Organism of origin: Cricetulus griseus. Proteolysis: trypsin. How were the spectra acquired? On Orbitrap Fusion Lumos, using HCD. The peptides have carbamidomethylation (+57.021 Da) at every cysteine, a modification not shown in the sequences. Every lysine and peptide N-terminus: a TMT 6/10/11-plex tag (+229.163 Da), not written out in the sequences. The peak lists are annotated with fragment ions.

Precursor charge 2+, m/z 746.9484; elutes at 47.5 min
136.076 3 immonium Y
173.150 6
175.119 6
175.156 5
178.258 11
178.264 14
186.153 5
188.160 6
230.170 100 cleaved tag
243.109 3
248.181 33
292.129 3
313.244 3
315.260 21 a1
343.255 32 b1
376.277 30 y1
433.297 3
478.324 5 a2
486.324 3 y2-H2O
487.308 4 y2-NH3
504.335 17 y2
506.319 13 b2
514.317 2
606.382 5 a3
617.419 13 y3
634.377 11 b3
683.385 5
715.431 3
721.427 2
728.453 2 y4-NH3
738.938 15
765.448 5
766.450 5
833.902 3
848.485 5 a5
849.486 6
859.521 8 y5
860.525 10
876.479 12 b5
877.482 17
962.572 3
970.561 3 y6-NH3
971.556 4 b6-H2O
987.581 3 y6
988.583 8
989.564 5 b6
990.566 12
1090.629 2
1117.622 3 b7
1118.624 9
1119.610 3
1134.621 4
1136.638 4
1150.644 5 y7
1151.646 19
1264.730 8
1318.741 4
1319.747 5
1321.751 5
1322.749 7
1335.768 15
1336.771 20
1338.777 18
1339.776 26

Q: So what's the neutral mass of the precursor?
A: Result 1491.882 Da; calc: (m/z − 1.00728) × 2.

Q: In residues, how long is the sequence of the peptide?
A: Length: 8 residues.

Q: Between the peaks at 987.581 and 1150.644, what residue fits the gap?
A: Delta = 163.063; match: tyrosine (Y) (residue mass 163.063).

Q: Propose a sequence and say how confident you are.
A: {"LYQNQLQK": "99%"}

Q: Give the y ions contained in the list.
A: y1, y2, y3, y5, y6 and y7.

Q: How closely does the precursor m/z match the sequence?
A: With a calculated m/z of 746.9480, the error comes to +0.5 ppm.

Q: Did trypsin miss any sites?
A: No, none.

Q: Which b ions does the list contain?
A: b1, b2, b3, b5, b6 and b7.